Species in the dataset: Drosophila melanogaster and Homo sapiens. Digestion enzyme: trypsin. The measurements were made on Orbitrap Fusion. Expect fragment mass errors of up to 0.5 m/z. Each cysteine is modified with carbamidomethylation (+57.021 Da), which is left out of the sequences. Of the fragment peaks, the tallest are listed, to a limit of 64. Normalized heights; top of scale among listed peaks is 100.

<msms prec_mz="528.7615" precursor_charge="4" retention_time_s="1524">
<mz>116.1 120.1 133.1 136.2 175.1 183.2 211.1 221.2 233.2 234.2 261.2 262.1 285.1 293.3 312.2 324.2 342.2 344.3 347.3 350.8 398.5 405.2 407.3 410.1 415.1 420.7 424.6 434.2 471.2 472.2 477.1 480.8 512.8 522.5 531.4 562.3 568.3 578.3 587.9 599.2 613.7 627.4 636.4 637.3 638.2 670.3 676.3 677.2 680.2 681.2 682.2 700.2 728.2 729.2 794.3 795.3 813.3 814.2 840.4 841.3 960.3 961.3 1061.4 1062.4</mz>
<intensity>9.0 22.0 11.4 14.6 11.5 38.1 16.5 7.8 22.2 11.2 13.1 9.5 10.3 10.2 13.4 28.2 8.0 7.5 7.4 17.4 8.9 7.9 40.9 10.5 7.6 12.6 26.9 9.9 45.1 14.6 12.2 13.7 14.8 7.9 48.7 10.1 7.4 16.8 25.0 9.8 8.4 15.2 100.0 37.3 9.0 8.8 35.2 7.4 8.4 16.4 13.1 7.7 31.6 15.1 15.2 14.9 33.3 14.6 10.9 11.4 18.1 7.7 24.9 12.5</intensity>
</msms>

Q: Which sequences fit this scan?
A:
#1 WHFPCLPITFHNQSTAR: 0.99

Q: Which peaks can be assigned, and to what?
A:
- y_1, 175.1
- y_3, 347.3
- y_4, 434.2
- y_5, 562.3
- y_6, 676.3
- y_7, 813.3
- y_7^2, 407.3
- y_8, 960.3
- y_8^2, 480.8
- y_9, 1061.4
- y_9^2, 531.4
- y_10^2, 587.9
- y_11^2, 636.4
- y_11^3, 424.6
- b_2, 324.2
- b_3, 471.2
- b_4, 568.3
- b_5, 728.2
- b_6, 841.3
- y_9-H2O^2, 522.5
- a_5, 700.2
- immonium F, 120.1
- b_3 13C, 472.2
- y_6 13C, 677.2
- b_5 13C, 729.2
- y_7 13C, 814.2
- y_8 13C, 961.3
- y_9 13C, 1062.4

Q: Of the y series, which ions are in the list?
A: y1, y3, y4, y5, y6, y7, y8, y9, y10 and y11.

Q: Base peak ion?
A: m/z 636.4 is due to y_11^2, that is, the last 11 residues (PITFHNQSTAR), charge 2+.

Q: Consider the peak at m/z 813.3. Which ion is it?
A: The m/z 813.3 peak is y_7, meaning the last 7 residues (HNQSTAR), charge 1+.